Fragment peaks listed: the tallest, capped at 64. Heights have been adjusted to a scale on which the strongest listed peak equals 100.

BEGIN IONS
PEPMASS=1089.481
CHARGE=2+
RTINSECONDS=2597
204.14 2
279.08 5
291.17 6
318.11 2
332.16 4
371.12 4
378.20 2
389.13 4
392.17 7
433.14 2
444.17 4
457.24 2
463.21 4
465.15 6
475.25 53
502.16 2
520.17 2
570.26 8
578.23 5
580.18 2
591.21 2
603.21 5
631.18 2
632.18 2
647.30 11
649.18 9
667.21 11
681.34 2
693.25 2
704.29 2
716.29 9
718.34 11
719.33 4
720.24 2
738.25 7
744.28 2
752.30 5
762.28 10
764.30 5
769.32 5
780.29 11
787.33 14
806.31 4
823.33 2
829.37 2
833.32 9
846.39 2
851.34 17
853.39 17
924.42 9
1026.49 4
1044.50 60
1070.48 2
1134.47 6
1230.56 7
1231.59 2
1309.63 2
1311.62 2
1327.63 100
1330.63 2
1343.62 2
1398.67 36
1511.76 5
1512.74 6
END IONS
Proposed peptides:
* SDGEMM[Oxidation]IAPWPTQAGDPSSGK (confidence 99%)
Formula: C91H140N24O34S2
Matched intensity: 82%
Protein match: ATPase SWSAP1 (SWSAP1, Q6NVH7)
Residues: 201-221
Stretches of unproven order: S1-E4, P11-T12, G15-D16, G20-K21
Fragment ions: y2 at 204.14, internal MM[Oxidation] at 279.08, y3 at 291.17, internal GEM at 318.11, internal M[Oxidation]IA at 332.16, b4-H2O at 371.12, y4 at 378.20, b4 at 389.13, internal MM[Oxidation]I at 392.17, internal DGEM at 433.14, y5-H2O at 457.24, internal MM[Oxidation]IA at 463.21, internal GEMM[Oxidation] at 465.15, y5 at 475.25, b5-H2O at 502.16, b5 at 520.17, internal PTQAGD at 570.26, b6-CH4SO at 603.21, y7 at 647.30, b6 at 667.21, internal PWPTQA at 681.34, b7-CH4SO at 716.29, y8 at 718.34, a7 at 752.30, b7-H2O at 762.28, b7 at 780.29, b8-CH4SO at 787.33, a8 at 823.33, y9-NH3 at 829.37, b8-H2O at 833.32, y9 at 846.39, b8 at 851.34, y11-H2O at 1026.49, y11 at 1044.50, b10 at 1134.47, y12 at 1230.56, y13-H2O at 1309.63, y13 at 1327.63, y14 at 1398.67, y15 at 1511.76

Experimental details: Organism of origin: Homo sapiens. Peptides were generated by digestion with trypsin. For these spectra the fragmentation method was HCD.